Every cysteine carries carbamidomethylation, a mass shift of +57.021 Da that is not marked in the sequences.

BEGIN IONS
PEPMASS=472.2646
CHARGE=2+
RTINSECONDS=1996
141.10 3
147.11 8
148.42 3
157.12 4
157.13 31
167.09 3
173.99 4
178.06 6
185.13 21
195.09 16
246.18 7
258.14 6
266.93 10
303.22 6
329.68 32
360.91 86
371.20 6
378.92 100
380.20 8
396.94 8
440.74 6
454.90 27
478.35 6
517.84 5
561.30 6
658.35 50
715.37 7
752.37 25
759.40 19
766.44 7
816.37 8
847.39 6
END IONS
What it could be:
  ALTPEEKR [high]
Molecular formula: C40H70N12O14
Theoretical neutral mass: 942.5134 Da
Mass error: +1.3 ppm
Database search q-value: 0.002
Order not shown by the fragments: A1-L2, K7-R8
Annotated peaks:
* 658.35 = y5
* 329.68 = y5 2+
* 157.13 = a2
* 185.13 = b2
* 759.40 = y6
* 380.20 = y6 2+
* 371.20 = y6-H2O 2+
* 561.30 = y4
* 303.22 = y2

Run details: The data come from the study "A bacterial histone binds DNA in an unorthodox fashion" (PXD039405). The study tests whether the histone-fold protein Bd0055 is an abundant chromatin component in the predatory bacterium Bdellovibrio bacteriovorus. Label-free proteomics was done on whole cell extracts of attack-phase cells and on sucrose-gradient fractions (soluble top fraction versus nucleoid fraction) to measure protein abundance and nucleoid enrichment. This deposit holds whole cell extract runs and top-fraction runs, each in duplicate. Recorded for this sample: organism: Bdellovibrio bacteriovorus; material: cells; extract: whole cell extract; method: Q Exactive, HCD, 120 min gradient. The digestion used trypsin. Method used for fragmentation: HCD.